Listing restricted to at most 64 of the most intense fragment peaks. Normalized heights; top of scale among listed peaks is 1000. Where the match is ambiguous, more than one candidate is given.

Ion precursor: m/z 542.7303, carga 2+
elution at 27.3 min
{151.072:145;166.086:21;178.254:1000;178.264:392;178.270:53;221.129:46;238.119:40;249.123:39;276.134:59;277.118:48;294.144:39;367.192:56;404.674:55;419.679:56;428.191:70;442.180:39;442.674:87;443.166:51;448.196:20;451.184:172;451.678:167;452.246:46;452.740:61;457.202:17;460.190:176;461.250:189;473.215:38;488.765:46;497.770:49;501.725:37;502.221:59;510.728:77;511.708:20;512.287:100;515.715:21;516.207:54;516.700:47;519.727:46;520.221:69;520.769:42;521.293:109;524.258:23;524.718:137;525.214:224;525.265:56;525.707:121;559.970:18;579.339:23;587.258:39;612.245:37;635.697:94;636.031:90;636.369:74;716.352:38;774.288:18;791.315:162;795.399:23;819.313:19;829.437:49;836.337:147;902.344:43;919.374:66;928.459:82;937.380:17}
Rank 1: FTSHNGM[+15.9949]QF, confident, 99%
Modified residues: oxidation on M7
Calculated monoisotopic mass: 1083.4444 Da
Share of listed intensity explained: 26%
Cleavages seen: 6 of 8
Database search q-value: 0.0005
Protein: Fibrinogen gamma chain (FGG, P02679)
Position in protein: 330-338
Organism: Homo sapiens
Stretches of unproven order: S3-H4, G6-M7
Fragment matches: 166.09 [y1], 221.13 [a2], 249.12 [b2], 276.13 [y2-H2O], 277.12 [y2-NH3], 294.14 [y2], 451.18 [b8-H2O++], 451.68 [b8-NH3++], 460.19 [b8++], 473.22 [b4], 510.73 [precursor-CH4SO++], 587.26 [b5], 612.25 [y5], 774.29 [b7-NH3], 791.32 [b7], 819.31 [y7-NH3], 836.34 [y7], 902.34 [b8-NH3], 919.37 [b8], 937.38 [y8]

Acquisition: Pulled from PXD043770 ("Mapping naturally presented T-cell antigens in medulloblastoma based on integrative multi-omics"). Source species: Homo sapiens. Sample details: material: brain tumor tissue; clinical group: medulloblastoma; extract: HLA class I immunoprecipitation (W6/32). The peptides were analyzed without enzymatic digestion. Mass spectrometer Orbitrap Fusion Lumos, fragmentation CID.